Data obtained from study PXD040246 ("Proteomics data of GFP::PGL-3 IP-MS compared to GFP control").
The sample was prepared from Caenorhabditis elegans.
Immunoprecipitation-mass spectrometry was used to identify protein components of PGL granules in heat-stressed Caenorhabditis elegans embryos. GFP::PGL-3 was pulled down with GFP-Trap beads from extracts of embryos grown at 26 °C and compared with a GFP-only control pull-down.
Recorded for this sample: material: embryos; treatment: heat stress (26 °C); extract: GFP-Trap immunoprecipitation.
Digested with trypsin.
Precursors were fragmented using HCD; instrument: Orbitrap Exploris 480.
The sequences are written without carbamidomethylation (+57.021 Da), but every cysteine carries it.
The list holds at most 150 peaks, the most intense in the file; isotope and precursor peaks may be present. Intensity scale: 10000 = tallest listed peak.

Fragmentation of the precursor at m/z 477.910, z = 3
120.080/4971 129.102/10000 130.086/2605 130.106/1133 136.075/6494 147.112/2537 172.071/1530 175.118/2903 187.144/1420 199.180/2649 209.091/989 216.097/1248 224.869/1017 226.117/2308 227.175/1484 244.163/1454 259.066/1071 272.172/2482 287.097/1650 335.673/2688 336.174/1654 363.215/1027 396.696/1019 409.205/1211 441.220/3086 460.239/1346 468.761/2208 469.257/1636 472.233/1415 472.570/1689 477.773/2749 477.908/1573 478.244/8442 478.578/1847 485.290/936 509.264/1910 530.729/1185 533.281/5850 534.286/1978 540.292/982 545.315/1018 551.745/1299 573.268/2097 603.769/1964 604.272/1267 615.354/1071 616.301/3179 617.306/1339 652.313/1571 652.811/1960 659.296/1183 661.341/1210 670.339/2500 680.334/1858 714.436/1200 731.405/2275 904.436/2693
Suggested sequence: KNGDISFHFNPR (high, 99%)
Modifications: none
Cleavages seen: 8 of 11
Species: Caenorhabditis elegans
Measured neutral mass: 1430.708 Da
Labelled peaks:
120.080  F immonium
175.118  y1
226.117  b2-NH3
272.172  y2
287.097  NGD internal
335.673  y5++
336.174  y5++ isotope
409.205  y6++
441.220  b8-H2O++
472.233  precursor-NH3+++
472.570  precursor-NH3+++ isotope
477.908  precursor+++
509.264  y8++
533.281  y4
534.286  y4 isotope
652.313  y11++
652.811  y11++ isotope
670.339  y5
904.436  y7